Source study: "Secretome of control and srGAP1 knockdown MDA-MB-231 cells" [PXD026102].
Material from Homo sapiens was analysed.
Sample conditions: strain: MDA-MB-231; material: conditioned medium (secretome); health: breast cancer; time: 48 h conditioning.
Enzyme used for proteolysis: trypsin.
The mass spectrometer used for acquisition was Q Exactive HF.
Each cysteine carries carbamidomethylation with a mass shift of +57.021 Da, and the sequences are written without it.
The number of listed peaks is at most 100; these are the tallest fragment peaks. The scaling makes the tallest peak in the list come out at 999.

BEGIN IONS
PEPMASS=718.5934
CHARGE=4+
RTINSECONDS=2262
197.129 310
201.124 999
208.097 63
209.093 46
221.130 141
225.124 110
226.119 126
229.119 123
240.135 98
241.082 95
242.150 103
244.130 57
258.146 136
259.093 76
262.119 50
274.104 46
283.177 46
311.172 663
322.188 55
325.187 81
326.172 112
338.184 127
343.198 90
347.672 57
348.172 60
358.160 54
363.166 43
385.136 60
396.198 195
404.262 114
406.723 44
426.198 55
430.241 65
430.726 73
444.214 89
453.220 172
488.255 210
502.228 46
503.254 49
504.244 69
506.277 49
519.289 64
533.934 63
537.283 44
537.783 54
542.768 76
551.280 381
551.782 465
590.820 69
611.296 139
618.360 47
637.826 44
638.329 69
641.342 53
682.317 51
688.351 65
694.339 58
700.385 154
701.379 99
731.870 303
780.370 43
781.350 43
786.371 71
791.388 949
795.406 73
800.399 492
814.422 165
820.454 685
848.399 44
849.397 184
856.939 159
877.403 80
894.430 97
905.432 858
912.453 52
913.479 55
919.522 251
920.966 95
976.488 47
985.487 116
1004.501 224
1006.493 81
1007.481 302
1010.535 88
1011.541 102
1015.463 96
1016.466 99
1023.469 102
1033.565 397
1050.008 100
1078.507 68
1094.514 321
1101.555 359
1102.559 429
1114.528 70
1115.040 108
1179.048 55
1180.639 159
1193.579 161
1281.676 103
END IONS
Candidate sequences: {"LQSGEEEEEQIHSTGLEYPERPASR": 0.99}
Formula: C120H187N35O47
Theoretical neutral mass: 2870.3319 Da
Share of listed intensity explained: 28%
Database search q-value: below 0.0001
Protein: Bone morphogenetic protein 4 (BMP4, P12644)
Position in protein: 89-113
Fragment annotation:
m/z 225.124: b2-NH3
m/z 242.150: b2
m/z 274.104: int. SGE
m/z 311.172: b3-H2O
m/z 338.184: int. IHS
m/z 406.723: y7²⁺
m/z 430.241: y4
m/z 488.255: y8²⁺
m/z 503.254: int. LEYP
m/z 533.934: y14³⁺
m/z 637.826: y11²⁺
m/z 638.329: int. PERPAS
m/z 688.351: y12²⁺
m/z 731.870: y13²⁺
m/z 786.371: y20³⁺
m/z 791.388: y14-H2O²⁺
m/z 795.406: y7-NH3
m/z 800.399: y14²⁺
m/z 848.399: y22³⁺
m/z 856.939: y15²⁺
m/z 877.403: y23³⁺
m/z 912.453: y16-NH3²⁺
m/z 920.966: y16²⁺
m/z 976.488: y17-H2O²⁺
m/z 985.487: y17²⁺
m/z 1050.008: y18²⁺
m/z 1114.528: y19²⁺
m/z 1179.048: y20²⁺